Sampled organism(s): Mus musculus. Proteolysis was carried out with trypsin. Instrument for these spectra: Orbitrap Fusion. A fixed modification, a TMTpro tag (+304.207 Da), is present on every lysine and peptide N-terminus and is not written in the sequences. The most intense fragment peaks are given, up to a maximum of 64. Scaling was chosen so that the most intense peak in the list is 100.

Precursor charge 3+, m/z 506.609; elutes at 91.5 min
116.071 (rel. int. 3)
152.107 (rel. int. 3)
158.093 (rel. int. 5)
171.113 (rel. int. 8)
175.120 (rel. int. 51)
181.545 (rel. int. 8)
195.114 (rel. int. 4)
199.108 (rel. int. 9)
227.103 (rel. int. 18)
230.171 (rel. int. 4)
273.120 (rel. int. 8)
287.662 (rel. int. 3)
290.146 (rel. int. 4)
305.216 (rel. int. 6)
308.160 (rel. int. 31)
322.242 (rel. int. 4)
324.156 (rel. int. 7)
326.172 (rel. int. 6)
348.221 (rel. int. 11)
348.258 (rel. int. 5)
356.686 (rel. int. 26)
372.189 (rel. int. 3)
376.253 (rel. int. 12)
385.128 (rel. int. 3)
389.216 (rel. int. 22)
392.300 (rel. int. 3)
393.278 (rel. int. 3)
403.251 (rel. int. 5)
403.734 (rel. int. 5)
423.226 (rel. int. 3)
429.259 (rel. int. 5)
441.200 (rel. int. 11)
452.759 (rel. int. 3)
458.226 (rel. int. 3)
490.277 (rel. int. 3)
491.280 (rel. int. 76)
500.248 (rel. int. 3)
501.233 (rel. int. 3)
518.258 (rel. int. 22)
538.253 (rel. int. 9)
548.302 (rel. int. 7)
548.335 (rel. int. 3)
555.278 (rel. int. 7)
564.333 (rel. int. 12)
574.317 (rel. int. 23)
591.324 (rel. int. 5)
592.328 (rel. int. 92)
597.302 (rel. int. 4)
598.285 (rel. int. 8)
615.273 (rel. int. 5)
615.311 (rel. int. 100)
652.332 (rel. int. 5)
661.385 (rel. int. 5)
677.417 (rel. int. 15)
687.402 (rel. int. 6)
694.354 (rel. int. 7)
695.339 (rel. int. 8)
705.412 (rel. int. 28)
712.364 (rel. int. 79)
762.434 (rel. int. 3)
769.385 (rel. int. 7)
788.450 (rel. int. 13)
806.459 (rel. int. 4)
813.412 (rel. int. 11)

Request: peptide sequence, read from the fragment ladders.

Charge 3+ and m/z 506.609 put the neutral mass of the precursor at 1516.805 Da.

y ladder as read from the C-terminus, with water plus a proton (19.018) as the base:
y1 175.120: +156.102 = R
y2 290.146: +115.026 = D
y3 389.216: +99.070 = V
y4 518.258: +129.042 = E
y5 615.311: +97.053 = P
y6 712.364: +97.053 = P
y7 813.412: +101.048 = T
MH+ exceeds the last y ion by 704.40, corresponding to unidentified residues

b ladder as read from the N-terminus, with a proton (1.007) as the base:
b1 376.253: +375.246 = A with the terminal +304.21
b2 491.280: +115.027 = D
b3 592.328: +101.048 = T
b4 705.412: +113.084 = L/I
b5 806.459: +101.047 = T

The matched sequence, ADTLTPPEVDR, has a theoretical mass of 1516.806 Da. Caveat: nothing in these steps tells L from I.

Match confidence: 99%
Ions assigned: 615.31: y(5), 592.33: b(3), 712.36: y(6), 491.28: b(2), 175.12: y(1), 308.16: y(5)^2, 705.41: b(4), 356.69: y(6)^2, 574.32: b(3)-18, 518.26: y(4), 389.22: y(3), 227.10: PE internal, 677.42: a(4), 788.45: b(5)-18, 564.33: a(3), 376.25: b(1), 813.41: y(7), 441.20: PEVD internal, 538.25: PPEVD internal, 199.11: TP internal, 171.11: TP-28 internal, 695.34: y(6)-17, 273.12: y(2)-17, 598.29: y(5)-17, 324.16: PPE internal, 694.35: y(6)-18, 687.40: b(4)-18, 305.22: tag ion, 326.17: PEV internal, 158.09: y(1)-17, 348.26: a(1), 290.15: y(2), 195.11: y(3)^2, 806.46: b(5), 597.30: y(5)-18, 501.23: y(4)-17, 500.25: y(4)-18, 423.23: PPEV internal, 372.19: y(3)-17